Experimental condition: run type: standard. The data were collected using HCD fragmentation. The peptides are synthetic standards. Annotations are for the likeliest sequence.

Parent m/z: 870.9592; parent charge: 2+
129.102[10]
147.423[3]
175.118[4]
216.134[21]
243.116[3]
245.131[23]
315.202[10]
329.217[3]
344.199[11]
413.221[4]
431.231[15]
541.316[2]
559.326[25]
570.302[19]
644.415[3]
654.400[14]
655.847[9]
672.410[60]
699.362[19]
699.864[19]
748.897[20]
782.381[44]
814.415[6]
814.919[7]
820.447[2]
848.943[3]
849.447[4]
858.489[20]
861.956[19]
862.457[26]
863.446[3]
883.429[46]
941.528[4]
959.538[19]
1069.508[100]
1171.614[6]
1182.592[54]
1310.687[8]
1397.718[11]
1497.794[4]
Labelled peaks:
ion	m/z
y1	175.12
internal-SK	216.13
b2	245.13
internal-VSK	315.20
internal-SKI	329.22
b3	344.20
b4-H2O	413.22
b4	431.23
b5-H2O	541.32
b5	559.33
y4	570.30
a6	644.42
b6-H2O	654.40
y10^2	655.85
b6	672.41
y11^2	699.36
y11^2 13C	699.86
y12^2	748.90
y6	782.38
y13^2	814.42
y13^2 13C	814.92
b7	858.49
p-H2O^2	861.96
p-H2O^2 13C	862.46
y7	883.43
b8-H2O	941.53
b8	959.54
y8	1069.51
b10	1171.61
y9	1182.59
y10	1310.69
y11	1397.72
Candidate peptides:
  LMVSKIWTPDTFFR 99%
Modified residues: none; Elemental formula: C83H125N19O20S; Monoisotopic mass: 1739.9069 Da; Share of listed intensity explained: 95%; Cleavages seen: 10 of 13; Order taken from the database: P9-D10, T11-F13